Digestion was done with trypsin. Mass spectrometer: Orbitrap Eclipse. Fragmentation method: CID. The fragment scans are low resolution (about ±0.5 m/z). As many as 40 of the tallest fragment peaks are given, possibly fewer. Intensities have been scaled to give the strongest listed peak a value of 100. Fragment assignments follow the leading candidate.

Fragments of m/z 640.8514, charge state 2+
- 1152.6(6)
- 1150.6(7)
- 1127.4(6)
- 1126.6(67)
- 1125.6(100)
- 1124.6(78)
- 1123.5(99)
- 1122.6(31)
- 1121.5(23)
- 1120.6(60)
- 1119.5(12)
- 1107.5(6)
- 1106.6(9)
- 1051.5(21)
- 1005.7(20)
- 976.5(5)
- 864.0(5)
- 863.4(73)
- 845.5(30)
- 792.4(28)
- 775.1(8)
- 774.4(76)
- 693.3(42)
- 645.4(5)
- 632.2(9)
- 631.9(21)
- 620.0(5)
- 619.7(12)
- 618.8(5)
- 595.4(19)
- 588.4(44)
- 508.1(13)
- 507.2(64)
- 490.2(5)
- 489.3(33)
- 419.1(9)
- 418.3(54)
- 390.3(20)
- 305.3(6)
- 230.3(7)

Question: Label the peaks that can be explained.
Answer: b5+ at 774.4 | y8+ at 863.4 | y4+ at 507.2 | b1+ at 418.3 | b3+ at 588.4 | y6+ at 693.3 | b2+ at 489.3 | b6+ at 845.5 | y7+ at 792.4 | p-H2O++ at 631.9 | a1+ at 390.3 | b7+ at 1005.7 | y4+ 13C at 508.1 | b8+ at 1106.6 | b8+ 13C at 1107.5 | b4+ at 645.4

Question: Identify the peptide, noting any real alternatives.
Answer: (+304.21)-LAVGEAC(+57.02)TR
Probability: 99%